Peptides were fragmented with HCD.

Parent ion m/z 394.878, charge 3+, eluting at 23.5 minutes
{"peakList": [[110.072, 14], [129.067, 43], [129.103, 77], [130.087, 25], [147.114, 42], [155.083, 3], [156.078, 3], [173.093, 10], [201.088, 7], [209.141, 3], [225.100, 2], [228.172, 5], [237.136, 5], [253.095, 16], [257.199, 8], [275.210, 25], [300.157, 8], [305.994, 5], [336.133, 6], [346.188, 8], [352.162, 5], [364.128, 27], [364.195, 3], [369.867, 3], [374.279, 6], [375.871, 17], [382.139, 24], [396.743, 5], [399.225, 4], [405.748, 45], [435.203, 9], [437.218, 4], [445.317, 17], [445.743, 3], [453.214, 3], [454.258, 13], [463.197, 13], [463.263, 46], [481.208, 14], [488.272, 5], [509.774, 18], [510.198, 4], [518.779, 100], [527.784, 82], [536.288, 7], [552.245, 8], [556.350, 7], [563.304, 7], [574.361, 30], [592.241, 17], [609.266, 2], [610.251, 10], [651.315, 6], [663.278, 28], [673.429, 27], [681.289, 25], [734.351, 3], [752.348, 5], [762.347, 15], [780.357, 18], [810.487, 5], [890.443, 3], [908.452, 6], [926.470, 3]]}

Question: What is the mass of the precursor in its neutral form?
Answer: 1181.612 Da. Working: subtract the proton mass 1.00728 from the m/z, then multiply by 3.

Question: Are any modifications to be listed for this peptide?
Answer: Nope.

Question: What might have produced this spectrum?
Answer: GAEDHVEAVKK
Confidence: almost certain

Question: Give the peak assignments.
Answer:
  518.779 y9-H2O++
  527.784 y9++
  129.103 y1-H2O
  463.263 y8++
  405.748 y7++
  129.067 b2
  147.114 y1
  574.361 y5
  364.128 internal EDH-H2O
  673.429 y6
  130.087 y1-NH3
  275.210 y2
  382.139 internal EDH
  375.871 y10+++
  445.317 y4
  253.095 internal DH
  481.208 internal EDHV
  110.072 imm H
  454.258 y8-H2O++
  173.093 internal AE-CO
  257.199 y2-H2O
  300.157 internal VEA
  563.304 y10++
  201.088 internal AE
  556.350 y5-H2O
  374.279 y3
  352.162 internal DHV
  228.172 internal VK
  237.136 internal HV
  810.487 y7
  396.743 y7-H2O++
  510.198 b5
  437.218 internal HVEA
  399.225 internal VEAV
  209.141 internal HV-CO
  609.266 b6
  225.100 internal DH-CO